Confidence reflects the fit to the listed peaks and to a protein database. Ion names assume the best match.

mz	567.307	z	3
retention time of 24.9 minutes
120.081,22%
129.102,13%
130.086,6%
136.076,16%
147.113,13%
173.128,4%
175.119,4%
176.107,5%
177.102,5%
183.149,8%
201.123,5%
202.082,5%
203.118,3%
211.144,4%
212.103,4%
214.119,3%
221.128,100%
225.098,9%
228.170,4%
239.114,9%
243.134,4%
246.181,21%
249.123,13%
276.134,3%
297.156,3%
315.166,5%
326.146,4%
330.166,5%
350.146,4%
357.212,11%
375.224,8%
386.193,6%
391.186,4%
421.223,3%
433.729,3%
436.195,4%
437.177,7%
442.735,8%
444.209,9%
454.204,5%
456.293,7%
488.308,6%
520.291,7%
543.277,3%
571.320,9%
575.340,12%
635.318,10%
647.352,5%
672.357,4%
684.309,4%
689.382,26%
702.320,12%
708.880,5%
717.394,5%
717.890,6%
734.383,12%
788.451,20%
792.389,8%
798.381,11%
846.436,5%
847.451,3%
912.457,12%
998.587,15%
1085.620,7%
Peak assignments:
ion	m/z
y1 +K	147.113
y2 +V	246.181
y3 +E	375.224
y4 +I	488.308
y5 +S	575.340
y6 +N	689.382
y7 +V	788.451
y9 +PI	998.587
y10 +S	1085.620
b2 +TF	249.123
b6	702.320
b8 +PI	912.457
y1-H2O	129.102
y1-NH3	130.086
y3-H2O	357.212
y6-NH3	672.357
y13-H2O 2+	717.394
y13-NH3 2+	717.890
b6-H2O	684.309
b7-H2O 2+	391.186
a2	221.128
int. SI-CO	173.128
int. PI-CO	183.149
int. SI	201.123
int. NS	202.082
int. PI	211.144
int. VN	214.119
int. HS	225.098
int. TH	239.114
int. IE	243.134
int. FQ	276.134
int. NSI-H2O	297.156
int. NSI	315.166
int. THS	326.146
int. SIE	330.166
int. NSIE	444.209
int. QTHS	454.204
immonium F	120.081
Peptide: TFQTHSPIVNSIEVK
P(correct): 99%
PTMs: none; Theoretical neutral mass: 1698.8941 Da; Explained intensity: 72%; Bonds covered: 10 of 14; Protein's organism: Aliivibrio salmonicida; Residues the ladder does not order: T1-F2, Q3-H5, P7-I8
Apparently also in the isolation window: VKQDSYAIYDVM(ox)VR (3+, m/z 568.29): y1 175.119, b2 228.170, y3 421.223, y4 520.291, y5 635.318, b7 792.389, y6 798.381

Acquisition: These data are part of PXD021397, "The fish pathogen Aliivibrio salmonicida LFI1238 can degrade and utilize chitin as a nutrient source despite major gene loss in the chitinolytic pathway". The sample was prepared from Aliivibrio salmonicida LFI1238. Recorded for this sample: strain: LFI1238; medium: minimal medium with 1% beta-chitin as sole carbon source; time: mid-exponential phase. Proteins were digested with trypsin. Setup: Q Exactive, HCD.